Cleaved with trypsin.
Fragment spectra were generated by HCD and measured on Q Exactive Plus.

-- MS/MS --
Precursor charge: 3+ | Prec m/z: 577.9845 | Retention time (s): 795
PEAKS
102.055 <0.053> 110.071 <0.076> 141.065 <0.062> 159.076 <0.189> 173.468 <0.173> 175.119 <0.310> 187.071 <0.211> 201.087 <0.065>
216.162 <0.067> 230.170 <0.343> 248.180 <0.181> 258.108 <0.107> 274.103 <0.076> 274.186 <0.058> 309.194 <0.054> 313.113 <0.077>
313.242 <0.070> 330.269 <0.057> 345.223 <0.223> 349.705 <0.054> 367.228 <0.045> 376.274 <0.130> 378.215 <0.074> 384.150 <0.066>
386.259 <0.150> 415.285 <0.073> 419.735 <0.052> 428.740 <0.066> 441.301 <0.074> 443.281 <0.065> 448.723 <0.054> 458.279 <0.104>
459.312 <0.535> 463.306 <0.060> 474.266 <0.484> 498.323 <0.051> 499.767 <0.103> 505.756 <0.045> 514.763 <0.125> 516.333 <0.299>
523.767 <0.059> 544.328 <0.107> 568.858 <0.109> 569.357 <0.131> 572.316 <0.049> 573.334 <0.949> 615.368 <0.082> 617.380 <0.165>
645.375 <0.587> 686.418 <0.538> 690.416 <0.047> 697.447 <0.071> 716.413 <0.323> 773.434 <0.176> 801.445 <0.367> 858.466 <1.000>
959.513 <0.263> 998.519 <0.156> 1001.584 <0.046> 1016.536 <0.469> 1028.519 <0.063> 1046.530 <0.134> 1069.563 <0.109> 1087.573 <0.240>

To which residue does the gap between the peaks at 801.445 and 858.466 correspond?
Delta = 57.021; match: glycine (G) (residue mass 57.021).

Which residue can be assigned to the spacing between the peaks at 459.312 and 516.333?
It works out to 57.021, which fits glycine (G) (residue mass 57.021).

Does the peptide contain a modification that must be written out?
Yes: a TMT 6/10/11-plex tag on K2.

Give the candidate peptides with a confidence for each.
TK(+229.16)GEAGTGDIVEAVR [confident]

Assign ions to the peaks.
imm E = 102.06, internal-GT-H2O = 141.07, internal-GT = 159.08, y1 = 175.12, internal-GE = 187.07, internal-EA = 201.09, tag ion = 230.17, internal-GEA = 258.11, internal-TGD = 274.10, y2 = 274.19, y3 = 345.22, b5-H2O^2 = 349.71, b6-H2O^2 = 378.22, internal-K(+229.16)G = 415.29, b7-H2O^2 = 428.74, b2-H2O = 441.30, b2 = 459.31, y4 = 474.27, b3-H2O = 498.32, y10-H2O^2 = 499.77, b9-H2O^2 = 514.76, b3 = 516.33, b9^2 = 523.77, internal-K(+229.16)GE = 544.33, y5 = 573.33, internal-K(+229.16)GEA = 615.37, a4 = 617.38, b4 = 645.38, y6 = 686.42, b5 = 716.41, b6 = 773.43, y7 = 801.45, y8 = 858.47, y9 = 959.51, y10-H2O = 998.52, y10 = 1016.54, b9-H2O = 1028.52, b9 = 1046.53, y11-H2O = 1069.56, y11 = 1087.57

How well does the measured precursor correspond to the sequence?
Theoretical m/z 577.9861; mass error -2.8 ppm.

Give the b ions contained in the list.
b2, b3, b4, b5, b6 and b9.

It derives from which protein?
pyridoxal 5'-phosphate synthase (glutamine hydrolyzing) (CTHT_0037170, G0S7V9, Chaetomium thermophilum), residues 158 to 172.

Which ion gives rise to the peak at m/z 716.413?
At m/z 716.413 the ion is b5, which denotes the first 5 residues (TKGEA), charge 1+.